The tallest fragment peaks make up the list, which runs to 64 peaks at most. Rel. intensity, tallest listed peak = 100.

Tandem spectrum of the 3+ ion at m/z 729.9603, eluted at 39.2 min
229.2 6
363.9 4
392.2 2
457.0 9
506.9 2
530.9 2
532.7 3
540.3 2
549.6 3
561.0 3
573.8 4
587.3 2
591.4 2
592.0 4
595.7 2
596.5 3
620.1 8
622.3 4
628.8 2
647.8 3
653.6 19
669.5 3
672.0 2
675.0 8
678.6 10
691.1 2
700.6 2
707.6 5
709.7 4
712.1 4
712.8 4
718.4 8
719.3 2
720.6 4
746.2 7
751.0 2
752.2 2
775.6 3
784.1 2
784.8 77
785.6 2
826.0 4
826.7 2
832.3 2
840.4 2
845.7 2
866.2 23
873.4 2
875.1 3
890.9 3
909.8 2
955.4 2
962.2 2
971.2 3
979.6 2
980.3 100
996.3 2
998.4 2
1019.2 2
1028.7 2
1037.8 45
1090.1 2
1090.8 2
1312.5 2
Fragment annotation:
980.3,y16++
784.8,y14++
1037.8,y17++
866.2,y15++
653.6,y16+++
678.6,y12++
457.0,b3
675.0,y5
620.1,b4
746.2,y6
712.8,b12-H2O++
549.6,b8++
561.0,y4
875.1,y7
832.3,b6
962.2,y8
998.4,b17-H2O++
Best candidate: IDC[Nethylmaleimide]YPDEHGASEANC[Nethylmaleimide]SAR
ID confidence: confident, 99%
Mods: N-ethylmaleimide on C3 and N-ethylmaleimide on C15 | Formula: C89H130N26O35S2 | Share of listed intensity explained: 72% | Cleavages seen: 11 of 17 | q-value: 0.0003 | Protein match: Sucrase-isomaltase, intestinal (Mgam, A0A571BF69) | Protein's organism: Mus musculus

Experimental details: For digestion, trypsin was used. Precursors were fragmented using CID; instrument: Orbitrap Fusion Lumos. Fragment tolerance: 0.5 m/z.